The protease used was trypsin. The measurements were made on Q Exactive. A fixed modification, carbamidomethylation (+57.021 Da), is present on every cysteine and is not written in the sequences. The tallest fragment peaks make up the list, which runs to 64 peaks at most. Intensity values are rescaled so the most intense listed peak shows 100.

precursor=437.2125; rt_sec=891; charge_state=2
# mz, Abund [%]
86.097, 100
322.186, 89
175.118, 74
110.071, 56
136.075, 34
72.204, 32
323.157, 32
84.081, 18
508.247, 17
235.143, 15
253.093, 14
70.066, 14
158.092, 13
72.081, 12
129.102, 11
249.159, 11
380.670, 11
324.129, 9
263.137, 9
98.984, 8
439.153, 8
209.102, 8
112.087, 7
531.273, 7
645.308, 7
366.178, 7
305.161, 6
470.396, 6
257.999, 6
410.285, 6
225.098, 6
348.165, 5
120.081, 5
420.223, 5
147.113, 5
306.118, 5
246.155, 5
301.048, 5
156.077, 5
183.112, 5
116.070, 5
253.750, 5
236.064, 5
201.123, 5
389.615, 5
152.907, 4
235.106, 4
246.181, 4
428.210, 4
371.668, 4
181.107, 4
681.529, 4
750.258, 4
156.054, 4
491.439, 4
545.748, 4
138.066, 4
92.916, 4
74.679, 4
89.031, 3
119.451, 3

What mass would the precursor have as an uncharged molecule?
Computed: 872.410 Da. Method: (m/z − 1.00728) × 2.

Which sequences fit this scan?
LDHADFR
Reliability: 99%

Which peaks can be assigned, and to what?
Imm-L/I 86.097
Imm-H 110.071
Imm-R-NH3 112.087
Imm-F 120.081
y1-NH3 158.092
y1 175.118
internal HA-CO 181.107
a2 201.123
internal HA 209.102
internal DH-CO 225.098
internal DH 253.093
y2-NH3 305.161
y2 322.186
y5^2 323.157
internal DHA 324.129
b3-H2O 348.165
b3 366.178
y6-H2O^2 371.668
y6^2 380.670
prec-H2O^2 428.210
internal DHAD 439.153
y4 508.247
y5 645.308

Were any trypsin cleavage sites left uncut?
None.

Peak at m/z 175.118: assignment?
It is y1 at m/z 175.118: the last residue (R), charge 1+.

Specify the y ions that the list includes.
y1, y2, y4, y5 and y6.

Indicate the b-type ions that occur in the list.
b3.